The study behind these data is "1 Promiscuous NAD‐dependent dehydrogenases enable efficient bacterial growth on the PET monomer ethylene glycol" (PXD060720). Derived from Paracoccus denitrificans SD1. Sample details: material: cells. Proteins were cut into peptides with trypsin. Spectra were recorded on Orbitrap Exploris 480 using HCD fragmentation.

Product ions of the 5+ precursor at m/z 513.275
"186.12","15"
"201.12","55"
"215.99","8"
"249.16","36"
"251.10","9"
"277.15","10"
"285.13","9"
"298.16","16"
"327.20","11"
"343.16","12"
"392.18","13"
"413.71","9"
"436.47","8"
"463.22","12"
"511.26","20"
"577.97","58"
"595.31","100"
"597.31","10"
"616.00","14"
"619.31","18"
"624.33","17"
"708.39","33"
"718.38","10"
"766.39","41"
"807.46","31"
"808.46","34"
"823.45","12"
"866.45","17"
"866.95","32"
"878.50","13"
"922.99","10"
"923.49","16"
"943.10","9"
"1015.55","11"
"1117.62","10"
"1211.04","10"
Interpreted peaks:
- y4, 595.31
- y4^2, 298.16
- y5 +L, 708.39
- y6 +V, 807.46
- y7 +A, 878.50
- y8 +H, 1015.55
- y10^2 +MT, 624.33
- y12^2 +FH, 766.39
- y12^3, 511.26
- y14^2 +SI, 866.45
- y14^3, 577.97
- y15^2 +L, 922.99
- b2 +IY, 277.15
- b3 +D, 392.18
- b5 +IN, 619.31
- b6 +V, 718.38
- a2, 249.16
- internal-LS, 201.12
- internal-FH, 285.13
- internal-INV, 327.20
- internal-DIN, 343.16
- y14^2 iso1, 866.95
- y15^2 iso1, 923.49
Top hit: IYDINVLSIFHMTHAVLPHWR, 0.99
Mods: none
Formula: C121H180N32O28S
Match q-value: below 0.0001
Protein: Short-chain dehydrogenase/reductase SDR (Pden_1255, A1B1G6)
Residues the ladder does not order: I1-Y2, I4-N5, S8-I9, F10-H11, M12-T13, P18-R21